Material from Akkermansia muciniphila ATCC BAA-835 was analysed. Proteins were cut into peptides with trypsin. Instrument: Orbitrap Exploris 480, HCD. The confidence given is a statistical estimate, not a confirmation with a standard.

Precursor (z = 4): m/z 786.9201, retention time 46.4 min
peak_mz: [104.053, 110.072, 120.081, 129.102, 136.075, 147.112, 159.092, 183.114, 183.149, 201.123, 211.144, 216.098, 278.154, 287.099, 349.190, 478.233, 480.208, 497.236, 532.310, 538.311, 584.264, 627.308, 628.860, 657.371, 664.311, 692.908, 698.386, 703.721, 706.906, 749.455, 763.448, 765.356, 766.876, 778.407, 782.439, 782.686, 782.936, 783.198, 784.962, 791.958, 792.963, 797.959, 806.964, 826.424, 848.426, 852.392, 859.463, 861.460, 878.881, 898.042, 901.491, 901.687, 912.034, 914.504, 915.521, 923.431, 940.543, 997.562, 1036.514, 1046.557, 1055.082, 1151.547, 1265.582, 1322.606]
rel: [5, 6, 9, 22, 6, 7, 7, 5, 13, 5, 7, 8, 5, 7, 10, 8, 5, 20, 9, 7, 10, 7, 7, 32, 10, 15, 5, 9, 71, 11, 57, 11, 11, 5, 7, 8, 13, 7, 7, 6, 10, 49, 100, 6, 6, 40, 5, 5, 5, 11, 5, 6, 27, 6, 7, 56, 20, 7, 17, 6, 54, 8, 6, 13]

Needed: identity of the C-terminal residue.
Lysine [K].

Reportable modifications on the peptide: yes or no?
No, none.

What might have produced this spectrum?
MTDRRIVITGIGVISPLGNDLASTWEAMK (very strong, 99%)

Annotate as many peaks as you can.
y1+ +K: 147.112
y2+ +M: 278.154
y3+ +A: 349.190
y4+ +E: 478.233
y5+ +W: 664.311
y6+ +T: 765.356
y7+ +S: 852.392
y8+ +A: 923.431
y9+ +L: 1036.514
y10+ +D: 1151.547
y11+ +N: 1265.582
y12+ +G: 1322.606
y14++ +PL: 766.876
b11++: 628.860
b12++ +G: 657.371
b13++ +V: 706.906
b14++ +I: 763.448
b15++ +S: 806.964
b15+++: 538.311
b17++ +PL: 912.034
b18++ +G: 940.543
b19++ +N: 997.562
b20++ +D: 1055.082
b20+++: 703.721
y1-H2O+: 129.102
b13-NH3++: 698.386
b15-H2O++: 797.959
b20-NH3++: 1046.557
int(IS-H2O): 183.114
int(PL-CO): 183.149
int(IS): 201.123
int(PL): 211.144
int(GND): 287.099
int(PLGND): 497.236
imm M: 104.053
imm W: 159.092

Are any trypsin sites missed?
2 left uncut: after R4 and R5.

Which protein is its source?
3-oxoacyl-[acyl-carrier-protein] synthase 2 (Amuc_1327, B2UKM8), residues 1 to 29.

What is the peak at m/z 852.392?
Peak m/z 852.392 -> y7+: the last 7 residues (STWEAMK), charge 1+.

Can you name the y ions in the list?
y1, y2, y3, y4, y5, y6, y7, y8, y9, y10, y11, y12 and y14.